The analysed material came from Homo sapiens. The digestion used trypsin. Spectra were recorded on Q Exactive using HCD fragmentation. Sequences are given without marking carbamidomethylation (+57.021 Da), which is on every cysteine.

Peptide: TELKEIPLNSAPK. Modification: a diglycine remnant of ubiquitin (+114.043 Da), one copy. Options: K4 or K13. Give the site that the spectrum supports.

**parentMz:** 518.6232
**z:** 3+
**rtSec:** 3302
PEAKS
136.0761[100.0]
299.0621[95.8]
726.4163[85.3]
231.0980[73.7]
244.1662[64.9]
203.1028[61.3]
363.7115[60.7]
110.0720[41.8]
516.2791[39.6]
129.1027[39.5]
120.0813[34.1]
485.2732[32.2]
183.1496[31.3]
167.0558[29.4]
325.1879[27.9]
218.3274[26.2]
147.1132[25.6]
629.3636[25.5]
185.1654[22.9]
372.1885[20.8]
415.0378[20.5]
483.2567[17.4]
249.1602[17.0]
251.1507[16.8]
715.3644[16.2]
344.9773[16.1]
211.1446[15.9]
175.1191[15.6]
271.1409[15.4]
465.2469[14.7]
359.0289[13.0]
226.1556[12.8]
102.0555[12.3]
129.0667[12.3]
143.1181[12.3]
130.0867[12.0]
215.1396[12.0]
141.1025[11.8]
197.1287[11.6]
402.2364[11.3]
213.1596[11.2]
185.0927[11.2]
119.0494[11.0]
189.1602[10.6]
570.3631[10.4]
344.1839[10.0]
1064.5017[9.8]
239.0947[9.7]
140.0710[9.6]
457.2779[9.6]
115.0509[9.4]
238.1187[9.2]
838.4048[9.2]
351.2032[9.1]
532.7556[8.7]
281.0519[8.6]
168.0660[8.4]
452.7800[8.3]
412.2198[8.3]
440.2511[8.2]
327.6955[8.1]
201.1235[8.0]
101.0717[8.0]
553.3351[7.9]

site: K4 | peptide: TELK(gg)EIPLNSAPK. The modification must be on K4, not on K13, to fit y2 at 244.1662, y7++ at 363.7115 and y7 at 726.4163.

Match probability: 99%
Fragment assignments: y1 (147.1132); y2 (244.1662); y4 (402.2364); y5 (516.2791); y6 (629.3636); y7 (726.4163); y7++ (363.7115); b2 (231.0980); b3 (344.1839); b5 (715.3644); y1-H2O (129.1027); y1-NH3 (130.0867); y2-H2O (226.1556); a2 (203.1028); internal PLN (325.1879); internal PLNS (412.2198); internal PLNSA (483.2567); internal ELK(gg) (485.2732); imm E (102.0555)